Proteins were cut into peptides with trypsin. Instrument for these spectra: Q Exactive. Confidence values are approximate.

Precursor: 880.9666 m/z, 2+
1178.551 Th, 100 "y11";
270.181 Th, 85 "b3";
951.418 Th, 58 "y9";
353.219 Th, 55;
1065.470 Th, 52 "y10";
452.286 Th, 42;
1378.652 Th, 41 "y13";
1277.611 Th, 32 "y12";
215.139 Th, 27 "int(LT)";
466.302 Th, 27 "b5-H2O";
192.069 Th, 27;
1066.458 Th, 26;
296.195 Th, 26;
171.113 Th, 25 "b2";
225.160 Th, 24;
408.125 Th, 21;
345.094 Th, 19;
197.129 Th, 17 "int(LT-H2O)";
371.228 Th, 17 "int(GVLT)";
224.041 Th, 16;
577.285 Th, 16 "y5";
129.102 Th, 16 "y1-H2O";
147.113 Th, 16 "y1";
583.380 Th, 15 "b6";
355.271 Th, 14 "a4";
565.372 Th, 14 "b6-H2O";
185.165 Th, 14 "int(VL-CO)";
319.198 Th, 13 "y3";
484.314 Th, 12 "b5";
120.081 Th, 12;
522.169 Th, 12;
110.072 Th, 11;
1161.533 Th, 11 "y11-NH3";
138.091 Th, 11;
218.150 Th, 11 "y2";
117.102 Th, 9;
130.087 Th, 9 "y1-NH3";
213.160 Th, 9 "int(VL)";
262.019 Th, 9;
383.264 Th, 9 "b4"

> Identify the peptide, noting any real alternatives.
IGVLTVLNGTTDEETAK
Estimated confidence: confident

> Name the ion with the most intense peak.
mz=1178.551; ion=y11; description=the last 11 residues (LNGTTDEETAK), charge 1+

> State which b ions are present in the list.
b2, b3, b4, b5 and b6.